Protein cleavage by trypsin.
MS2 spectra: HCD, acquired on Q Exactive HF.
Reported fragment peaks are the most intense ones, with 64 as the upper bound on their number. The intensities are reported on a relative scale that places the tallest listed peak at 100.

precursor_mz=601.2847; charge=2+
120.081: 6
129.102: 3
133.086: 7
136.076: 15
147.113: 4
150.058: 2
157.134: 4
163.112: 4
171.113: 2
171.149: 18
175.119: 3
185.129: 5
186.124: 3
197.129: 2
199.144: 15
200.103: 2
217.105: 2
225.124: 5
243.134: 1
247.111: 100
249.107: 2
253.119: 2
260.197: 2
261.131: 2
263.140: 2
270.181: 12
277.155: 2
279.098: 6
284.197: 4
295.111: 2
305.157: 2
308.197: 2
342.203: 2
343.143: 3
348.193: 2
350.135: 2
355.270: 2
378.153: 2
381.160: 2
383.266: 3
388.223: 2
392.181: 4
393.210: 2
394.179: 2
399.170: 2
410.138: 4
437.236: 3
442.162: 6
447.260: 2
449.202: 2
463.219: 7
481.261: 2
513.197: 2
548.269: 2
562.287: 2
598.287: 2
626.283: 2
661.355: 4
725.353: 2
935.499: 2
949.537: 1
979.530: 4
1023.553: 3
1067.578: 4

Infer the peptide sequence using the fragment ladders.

Neutral precursor mass: 1200.555 Da, from m/z 601.2847 at charge 2+.

y series, C-terminal residue first, counted from water plus a proton (19.018):
y1 150.058: +131.040 = M
y2 247.111: +97.053 = P
y3 378.153: +131.042 = M
Difference between MH+ and the last y ion: 823.41 = an unread stretch

b series, reading in from the N-terminus, initial value a proton (1.007):
b2 199.144: +198.137 = tentatively V + V
b3 270.181: +71.037 = A
b4 383.266: +113.085 = L/I
b6 661.355: +278.089 = a gap that could be D + Y, or F + M, or M + M(+15.99)

The complement of y 378.153 lies 163.06 from b 661.355: Y

These singly charged ions give only part of the sequence: [gap 198.137]AL[gap 278.089]YMPM. L stands for leucine or isoleucine, which have the same mass.

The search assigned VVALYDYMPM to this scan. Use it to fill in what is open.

198.137 Da is VV, whose residues add up to 198.137.
278.089 Da is YD, whose residues add up to 278.090.
Peptide mass: 1200.556 Da (calculated).

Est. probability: 0.99
Annotation:
136.076	Imm-Y
150.058	y1
157.134	int(AL-CO)
171.113	int(VA)
171.149	a2
185.129	int(AL)
199.144	b2
247.111	y2
270.181	b3
277.155	int(LY)
279.098	int(YD)
284.197	int(VAL)
295.111	int(YM)
348.193	int(ALY)
355.270	a4
378.153	y3
383.266	b4
392.181	int(LYD)
410.138	int(DYM)
442.162	int(YDY)
447.260	int(VALY)
463.219	int(ALYD)
661.355	b6